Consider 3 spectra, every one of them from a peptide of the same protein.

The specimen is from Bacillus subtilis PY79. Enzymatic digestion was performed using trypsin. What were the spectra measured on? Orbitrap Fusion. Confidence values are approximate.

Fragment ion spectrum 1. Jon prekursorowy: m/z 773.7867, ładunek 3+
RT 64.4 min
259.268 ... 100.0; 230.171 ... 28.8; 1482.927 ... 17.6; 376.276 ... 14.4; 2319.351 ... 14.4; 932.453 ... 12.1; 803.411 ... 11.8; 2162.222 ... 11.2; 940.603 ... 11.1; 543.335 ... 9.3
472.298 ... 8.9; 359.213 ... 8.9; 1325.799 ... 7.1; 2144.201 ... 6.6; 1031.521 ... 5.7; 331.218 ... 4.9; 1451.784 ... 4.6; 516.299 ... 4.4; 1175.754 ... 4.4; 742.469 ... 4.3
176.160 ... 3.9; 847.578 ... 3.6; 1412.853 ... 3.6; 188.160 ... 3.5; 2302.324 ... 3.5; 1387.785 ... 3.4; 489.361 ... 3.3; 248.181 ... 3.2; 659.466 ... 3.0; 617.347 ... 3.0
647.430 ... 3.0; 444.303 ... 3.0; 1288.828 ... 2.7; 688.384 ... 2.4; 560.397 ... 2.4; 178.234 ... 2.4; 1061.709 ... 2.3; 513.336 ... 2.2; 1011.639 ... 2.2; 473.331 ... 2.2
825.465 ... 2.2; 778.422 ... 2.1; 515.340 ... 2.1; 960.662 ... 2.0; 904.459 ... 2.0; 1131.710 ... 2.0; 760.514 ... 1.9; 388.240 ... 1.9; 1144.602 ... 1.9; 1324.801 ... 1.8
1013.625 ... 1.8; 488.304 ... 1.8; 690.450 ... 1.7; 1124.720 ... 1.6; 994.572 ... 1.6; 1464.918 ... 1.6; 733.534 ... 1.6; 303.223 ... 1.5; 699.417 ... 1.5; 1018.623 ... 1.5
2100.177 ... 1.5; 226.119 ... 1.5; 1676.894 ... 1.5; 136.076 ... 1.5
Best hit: (+229.16)-TGQTADEVLNTLNK(+229.16)K(+229.16) [99%]
Matched peaks: 230.171 = whole tag, 303.223 = a1, 331.218 = b1, 376.276 = y1, 388.240 = b2, 488.304 = a3, 516.299 = b3, 617.347 = b4, 688.384 = b5, 733.534 = y2, 803.411 = b6, 847.578 = y3, 904.459 = a7, 932.453 = b7, 960.662 = y4, 1031.521 = b8, 1061.709 = y5, 1144.602 = b9, 1175.754 = y6, 1288.828 = y7, 2319.351 = prec

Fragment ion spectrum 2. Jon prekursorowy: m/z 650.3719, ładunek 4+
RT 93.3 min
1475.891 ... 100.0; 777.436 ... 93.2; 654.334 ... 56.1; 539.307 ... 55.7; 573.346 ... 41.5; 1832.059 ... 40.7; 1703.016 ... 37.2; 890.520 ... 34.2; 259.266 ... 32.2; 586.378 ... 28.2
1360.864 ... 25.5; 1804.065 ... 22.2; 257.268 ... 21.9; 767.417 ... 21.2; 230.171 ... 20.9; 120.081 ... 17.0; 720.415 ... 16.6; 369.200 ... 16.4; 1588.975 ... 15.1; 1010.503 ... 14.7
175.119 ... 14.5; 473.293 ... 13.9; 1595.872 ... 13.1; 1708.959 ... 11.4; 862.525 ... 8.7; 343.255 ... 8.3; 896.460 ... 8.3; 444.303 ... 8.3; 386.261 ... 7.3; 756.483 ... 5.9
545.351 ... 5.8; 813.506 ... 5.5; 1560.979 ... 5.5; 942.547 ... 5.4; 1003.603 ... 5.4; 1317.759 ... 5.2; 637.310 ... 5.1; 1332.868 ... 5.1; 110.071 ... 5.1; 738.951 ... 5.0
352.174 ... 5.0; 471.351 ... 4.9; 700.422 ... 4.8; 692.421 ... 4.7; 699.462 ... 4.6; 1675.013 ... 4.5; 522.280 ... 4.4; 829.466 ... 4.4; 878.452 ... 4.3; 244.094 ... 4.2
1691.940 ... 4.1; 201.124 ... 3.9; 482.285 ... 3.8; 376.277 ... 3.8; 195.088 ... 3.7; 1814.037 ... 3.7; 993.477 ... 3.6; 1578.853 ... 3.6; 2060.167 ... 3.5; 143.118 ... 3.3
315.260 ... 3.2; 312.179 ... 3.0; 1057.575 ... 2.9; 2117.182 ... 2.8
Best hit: (+229.16)-LTEFGIIK(+229.16)DLNEIDGIGHR [99%]
Matched peaks: 110.071 = immonium H, 120.081 = immonium F, 175.119 = y1, 195.088 = GH internal, 230.171 = whole tag, 244.094 = NE internal, 312.179 = y2, 315.260 = a1, 343.255 = b1, 352.174 = y3-NH3, 369.200 = y3, 444.303 = b2, 471.351 = IK(+229.16) internal, 473.293 = K(+229.16)D internal, 482.285 = y4, 522.280 = y5-NH3, 539.307 = y5, 545.351 = a3, 573.346 = b3, 586.378 = IK(+229.16)D internal, 637.310 = y6-NH3, 654.334 = y6, 692.421 = a4, 699.462 = IIK(+229.16)D internal, 700.422 = K(+229.16)DLN internal, 720.415 = b4, 767.417 = y7, 777.436 = b5, 862.525 = a6, 878.452 = y8-H2O, 890.520 = b6, 896.460 = y8, 993.477 = y9-NH3, 1003.603 = b7, 1010.503 = y9, 1332.868 = a8, 1360.864 = b8, 1475.891 = b9, 1560.979 = a10, 1578.853 = y12-NH3, 1588.975 = b10, 1595.872 = y12, 1675.013 = a11, 1691.940 = y13-NH3, 1703.016 = b11, 1708.959 = y13, 1804.065 = a12, 1814.037 = b12-H2O, 1832.059 = b12, 2060.167 = b14, 2117.182 = b15

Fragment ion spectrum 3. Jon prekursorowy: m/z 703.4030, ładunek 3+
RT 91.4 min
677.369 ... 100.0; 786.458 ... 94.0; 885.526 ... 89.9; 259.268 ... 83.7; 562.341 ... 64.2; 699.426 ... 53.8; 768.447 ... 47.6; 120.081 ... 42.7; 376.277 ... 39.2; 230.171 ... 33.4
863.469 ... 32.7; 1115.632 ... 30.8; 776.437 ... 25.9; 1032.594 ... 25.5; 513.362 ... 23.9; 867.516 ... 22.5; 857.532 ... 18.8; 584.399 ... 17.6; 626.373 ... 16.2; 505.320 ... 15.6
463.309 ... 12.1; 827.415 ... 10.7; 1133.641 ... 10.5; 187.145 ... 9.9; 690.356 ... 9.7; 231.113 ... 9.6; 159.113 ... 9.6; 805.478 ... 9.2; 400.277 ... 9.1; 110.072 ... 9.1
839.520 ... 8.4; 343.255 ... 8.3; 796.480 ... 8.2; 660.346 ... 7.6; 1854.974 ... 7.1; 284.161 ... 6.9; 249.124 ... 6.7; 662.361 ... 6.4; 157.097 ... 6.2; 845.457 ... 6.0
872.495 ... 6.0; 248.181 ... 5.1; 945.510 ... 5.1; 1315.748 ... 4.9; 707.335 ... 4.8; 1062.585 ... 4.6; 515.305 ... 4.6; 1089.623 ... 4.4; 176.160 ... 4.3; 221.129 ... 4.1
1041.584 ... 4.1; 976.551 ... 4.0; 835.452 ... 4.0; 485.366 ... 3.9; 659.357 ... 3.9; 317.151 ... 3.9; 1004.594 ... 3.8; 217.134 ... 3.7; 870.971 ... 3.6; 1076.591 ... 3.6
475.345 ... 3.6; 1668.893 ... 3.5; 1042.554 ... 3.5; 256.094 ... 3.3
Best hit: (+229.16)-IGIADSVFTISVNGEK(+229.16) [99%]
Matched peaks: 120.081 = immonium F, 221.129 = FT-CO internal, 230.171 = whole tag, 231.113 = FT-H2O internal, 249.124 = FT internal, 343.255 = b1, 376.277 = y1, 400.277 = b2, 485.366 = a3, 505.320 = y2, 513.362 = b3, 562.341 = y3, 584.399 = b4, 659.357 = y4-NH3, 699.426 = b5, 768.447 = b6-H2O, 786.458 = b6, 845.457 = y6-NH3, 857.532 = a7, 867.516 = b7-H2O, 885.526 = b7, 1004.594 = a8, 1032.594 = b8, 1115.632 = b9-H2O, 1133.641 = b9, 1315.748 = b11-H2O

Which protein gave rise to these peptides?
Acetate kinase (ackA, P37877).

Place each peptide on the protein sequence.
IGIADSVFTISVNGEK (35-50), LTEFGIIKDLNEIDGIGHR (71-89), TGQTADEVLNTLNKK (255-269).

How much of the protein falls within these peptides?
They cover 13% of the protein, 50 of its 395 residues.